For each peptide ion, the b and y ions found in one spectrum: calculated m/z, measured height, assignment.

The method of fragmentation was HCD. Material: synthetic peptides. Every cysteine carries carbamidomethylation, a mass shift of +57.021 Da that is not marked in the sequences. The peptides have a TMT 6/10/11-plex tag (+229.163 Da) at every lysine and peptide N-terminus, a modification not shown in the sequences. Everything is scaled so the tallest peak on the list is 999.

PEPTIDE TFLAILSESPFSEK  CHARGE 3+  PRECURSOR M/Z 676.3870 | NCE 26
[
- 370.21: 20 "y4^2"
- 376.28: 200 "y1"
- 418.74: 879 "y5^2"
- 462.26: 330 "y6^2"
- 478.29: 10 "b2"
- 505.32: 160 "y2"
- 526.78: 10 "y7^2"
- 570.29: 20 "y8^2"
- 591.37: 40 "b3"
- 592.35: 370 "y3"
- 626.83: 30 "y9^2"
- 662.41: 330 "b4"
- 739.42: 190 "y4"
- 775.49: 639 "b5"
- 836.47: 999 "y5"
- 888.58: 340 "b6"
- 923.50: 290 "y6"
- 975.61: 110 "b7"
- 1052.55: 60 "y7"
- 1104.65: 120 "b8"
- 1139.58: 120 "y8"
- 1191.68: 370 "b9"
- 1252.66: 20 "y9"
]

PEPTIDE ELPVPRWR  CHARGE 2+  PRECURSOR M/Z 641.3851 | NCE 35
[
- 175.12: 250 "y1"
- 307.68: 10 "y4^2"
- 359.21: 999 "b1"
- 361.20: 160 "y2"
- 405.74: 40 "y6^2"
- 461.29: 190 "b6^2"
- 462.28: 150 "y7^2"
- 472.30: 599 "b2"
- 554.33: 80 "b7^2"
- 569.35: 210 "b3"
- 614.35: 110 "y4"
- 668.42: 470 "b4"
- 713.42: 20 "y5"
- 810.47: 290 "y6"
- 921.57: 50 "b6"
- 923.56: 180 "y7"
]

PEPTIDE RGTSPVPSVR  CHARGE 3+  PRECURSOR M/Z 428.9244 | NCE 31
[
- 175.12: 360 "y1"
- 193.64: 30 "b1^2"
- 222.15: 30 "b2^2"
- 229.64: 160 "y4^2"
- 272.67: 40 "b3^2"
- 274.19: 20 "y2"
- 279.17: 20 "y5^2"
- 316.19: 130 "b4^2"
- 327.70: 40 "y6^2"
- 361.22: 80 "y3"
- 364.72: 130 "b5^2"
- 386.27: 20 "b1"
- 414.25: 549 "b6^2"
- 458.27: 999 "y4"
- 462.78: 50 "b7^2"
- 506.29: 260 "b8^2"
- 555.83: 100 "b9^2"
- 557.34: 50 "y5"
- 631.37: 40 "b4"
- 654.39: 190 "y6"
- 728.43: 20 "b5"
- 741.43: 30 "y7"
- 827.49: 80 "b6"
- 842.47: 20 "y8"
- 899.49: 20 "y9"
- 1011.58: 20 "b8"
]

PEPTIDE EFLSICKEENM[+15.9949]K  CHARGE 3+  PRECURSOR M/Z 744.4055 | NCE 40
[
- 359.21: 999 "b1"
- 376.28: 480 "y1"
- 506.28: 819 "b2"
- 523.31: 20 "y2"
- 619.37: 549 "b3"
- 637.35: 30 "y3"
- 668.89: 100 "b7^2"
- 706.40: 659 "b4"
- 733.41: 180 "b8^2"
- 797.93: 190 "b9^2"
- 819.48: 320 "b5"
- 854.95: 160 "b10^2"
- 979.51: 140 "b6"
- 1465.81: 20 "b8"
- 1855.93: 90 "b11"
]